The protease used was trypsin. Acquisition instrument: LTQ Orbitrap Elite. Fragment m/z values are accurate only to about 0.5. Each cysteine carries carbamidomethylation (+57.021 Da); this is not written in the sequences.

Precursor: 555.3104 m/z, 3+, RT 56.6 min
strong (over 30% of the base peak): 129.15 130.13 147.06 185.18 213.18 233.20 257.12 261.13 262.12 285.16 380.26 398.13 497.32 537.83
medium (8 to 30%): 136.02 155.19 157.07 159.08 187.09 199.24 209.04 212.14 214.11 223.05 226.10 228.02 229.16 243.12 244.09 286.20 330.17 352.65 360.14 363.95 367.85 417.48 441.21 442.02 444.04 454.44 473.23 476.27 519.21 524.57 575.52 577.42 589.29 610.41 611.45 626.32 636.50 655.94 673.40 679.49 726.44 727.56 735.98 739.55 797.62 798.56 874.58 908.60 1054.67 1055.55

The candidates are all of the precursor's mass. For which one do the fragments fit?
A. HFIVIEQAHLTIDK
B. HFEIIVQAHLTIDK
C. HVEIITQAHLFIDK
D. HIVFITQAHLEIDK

A; HFIVIEQAHLTIDK.

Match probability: 99%
Explained peaks:
129.15 → y1-H2O
130.13 → y1-NH3
147.06 → y1
244.09 → y2-H2O
257.12 → a2
262.12 → y2
285.16 → b2
363.95 → y6(2+)
380.26 → b3-H2O
398.13 → b3
476.27 → y4
497.32 → b4
589.29 → y5
610.41 → b5
636.50 → b11-H2O(2+)
726.44 → y6
727.56 → y6 isotope
739.55 → b6
1054.67 → y9
1055.55 → y9 isotope